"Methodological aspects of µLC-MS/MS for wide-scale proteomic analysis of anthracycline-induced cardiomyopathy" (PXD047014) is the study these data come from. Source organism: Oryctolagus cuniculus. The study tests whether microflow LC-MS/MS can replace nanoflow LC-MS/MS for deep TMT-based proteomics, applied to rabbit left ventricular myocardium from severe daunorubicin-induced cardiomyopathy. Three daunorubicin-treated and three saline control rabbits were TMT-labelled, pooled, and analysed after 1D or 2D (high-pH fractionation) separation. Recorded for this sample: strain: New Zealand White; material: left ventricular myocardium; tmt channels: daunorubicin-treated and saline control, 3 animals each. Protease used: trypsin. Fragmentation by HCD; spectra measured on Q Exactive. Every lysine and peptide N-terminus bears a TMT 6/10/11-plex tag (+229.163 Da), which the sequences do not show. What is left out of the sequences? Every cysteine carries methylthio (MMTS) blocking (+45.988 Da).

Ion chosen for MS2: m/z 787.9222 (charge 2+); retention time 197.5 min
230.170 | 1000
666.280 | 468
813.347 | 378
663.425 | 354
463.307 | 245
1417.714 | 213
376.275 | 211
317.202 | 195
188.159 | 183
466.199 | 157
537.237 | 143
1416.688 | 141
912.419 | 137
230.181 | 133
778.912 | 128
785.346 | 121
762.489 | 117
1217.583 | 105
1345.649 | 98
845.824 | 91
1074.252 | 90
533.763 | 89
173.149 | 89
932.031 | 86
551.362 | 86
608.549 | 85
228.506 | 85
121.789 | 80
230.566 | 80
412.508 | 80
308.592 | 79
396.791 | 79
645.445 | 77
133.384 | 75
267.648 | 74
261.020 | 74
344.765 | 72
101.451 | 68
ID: SCAEFVSLSK (prob. 99%)
Modifications: only the fixed ones | Calculated monoisotopic mass: 1573.8250 Da | Error: +3.1 ppm | Bond coverage: 8 of 9 | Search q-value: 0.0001 | Protein: ATP synthase peripheral stalk subunit d (ATP5PD, G1T9N2) | Protein's organism: Oryctolagus cuniculus | Order taken from the database: S7-L8
Fragment assignments:
230.170 | 1000 tag ion
666.280 | 468 b4
813.347 | 378 b5
663.425 | 354 y4
463.307 | 245 y2
1417.714 | 213 none
376.275 | 211 y1
317.202 | 195 b1
188.159 | 183 none
466.199 | 157 b2
537.237 | 143 b3
1416.688 | 141 none
912.419 | 137 b6
230.181 | 133 none
778.912 | 128 precursor-H2O^2
785.346 | 121 none
762.489 | 117 y5
1217.583 | 105 none
1345.649 | 98 none
845.824 | 91 none
1074.252 | 90 none
533.763 | 89 none
173.149 | 89 none
932.031 | 86 none
551.362 | 86 none
608.549 | 85 none
228.506 | 85 none
121.789 | 80 none
230.566 | 80 none
412.508 | 80 none
308.592 | 79 none
396.791 | 79 none
645.445 | 77 none
133.384 | 75 none
267.648 | 74 none
261.020 | 74 none
344.765 | 72 none
101.451 | 68 none